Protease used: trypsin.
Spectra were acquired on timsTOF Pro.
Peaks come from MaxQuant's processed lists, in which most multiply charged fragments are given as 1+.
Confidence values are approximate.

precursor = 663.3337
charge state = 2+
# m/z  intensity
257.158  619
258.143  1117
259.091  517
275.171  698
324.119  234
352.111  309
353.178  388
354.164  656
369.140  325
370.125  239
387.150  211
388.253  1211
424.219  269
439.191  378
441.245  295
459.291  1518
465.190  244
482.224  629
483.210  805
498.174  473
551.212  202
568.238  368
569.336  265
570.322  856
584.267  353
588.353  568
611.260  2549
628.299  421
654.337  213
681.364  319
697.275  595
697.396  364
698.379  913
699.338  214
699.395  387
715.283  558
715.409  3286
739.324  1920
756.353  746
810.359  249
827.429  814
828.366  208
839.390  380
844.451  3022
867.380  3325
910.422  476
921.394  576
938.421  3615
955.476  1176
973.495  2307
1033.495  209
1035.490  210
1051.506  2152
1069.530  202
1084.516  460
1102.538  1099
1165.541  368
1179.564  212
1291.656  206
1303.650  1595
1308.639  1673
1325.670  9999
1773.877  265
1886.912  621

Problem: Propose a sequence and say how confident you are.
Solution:
- [Gln->pyro-Glu]-QQELEQQRQR	probable, 90%

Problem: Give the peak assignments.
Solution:
- 715.409: y5
- 844.451: y6 +E
- 369.140: b3 +[Gln->pyro-Glu]-QQE
- 482.224: b4 +L
- 611.260: b5 +E
- 739.324: b6 +Q
- 867.380: b7 +Q
- 570.322: y4-NH3
- 698.379: y5-NH3
- 1069.530: y8-NH3
- 352.111: b3-NH3
- 465.190: b4-NH3
- 839.390: a7
- 654.337: parent-H2O++

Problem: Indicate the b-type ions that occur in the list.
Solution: b3, b4, b5, b6 and b7.

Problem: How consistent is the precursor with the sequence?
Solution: The m/z calculates to 663.3315, so the error is +3.4 ppm.

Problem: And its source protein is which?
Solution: Histone deacetylase 5 (Hdac5, Q9Z2V6), residues 129 to 138.